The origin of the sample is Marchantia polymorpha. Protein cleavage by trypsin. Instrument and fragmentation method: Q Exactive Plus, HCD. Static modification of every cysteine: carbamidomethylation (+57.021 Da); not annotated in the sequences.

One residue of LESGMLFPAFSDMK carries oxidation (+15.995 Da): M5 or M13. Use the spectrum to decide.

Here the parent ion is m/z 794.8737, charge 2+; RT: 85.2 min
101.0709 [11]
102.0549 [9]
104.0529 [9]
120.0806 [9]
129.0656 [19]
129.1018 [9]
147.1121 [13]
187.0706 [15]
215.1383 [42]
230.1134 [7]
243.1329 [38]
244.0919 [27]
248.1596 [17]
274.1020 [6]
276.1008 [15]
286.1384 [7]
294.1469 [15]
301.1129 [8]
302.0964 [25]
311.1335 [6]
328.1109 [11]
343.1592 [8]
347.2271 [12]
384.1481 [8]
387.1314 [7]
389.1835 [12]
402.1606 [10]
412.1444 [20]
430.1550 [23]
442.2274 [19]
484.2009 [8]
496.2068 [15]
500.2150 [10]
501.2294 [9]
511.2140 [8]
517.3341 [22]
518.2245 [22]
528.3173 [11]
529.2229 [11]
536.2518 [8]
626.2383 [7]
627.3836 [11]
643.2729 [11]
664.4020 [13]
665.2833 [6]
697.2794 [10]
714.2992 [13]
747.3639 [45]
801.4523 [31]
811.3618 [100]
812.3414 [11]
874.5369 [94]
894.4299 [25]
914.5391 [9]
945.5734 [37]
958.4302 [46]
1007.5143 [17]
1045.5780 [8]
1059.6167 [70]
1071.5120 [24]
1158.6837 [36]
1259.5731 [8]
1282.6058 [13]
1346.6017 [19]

Evidence: y7 at 811.3618, y8 at 958.4302 and y9 at 1071.5120. Fits M13. Does not fit M5. M13 bears the modification, and the peptide is LESGMLFPAFSDM(ox)K.

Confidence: confident
Fragment matches: immonium E 102.0549 | immonium M 104.0529 | immonium F 120.0806 | y1-H2O 129.1018 | y1 147.1121 | a2 215.1383 | b2 243.1329 | int ESG 274.1020 | int SGM 276.1008 | y2 294.1469 | int SGML 389.1835 | y4 496.2068 | b5-H2O 500.2150 | b5 518.2245 | y5 643.2729 | y6-NH3 697.2794 | y7-CH4SO 747.3639 | y7 811.3618 | y8-CH4SO 894.4299 | y8 958.4302 | y9-CH4SO 1007.5143 | y9 1071.5120 | y11 1259.5731 | y12-CH4SO 1282.6058 | y12 1346.6017
Likely co-fragmented peptide: TAGADQMIPMELALK (2+, m/z 794.91): b3 230.1134 | y7 801.4523 | y8 914.5391 | y9 1045.5780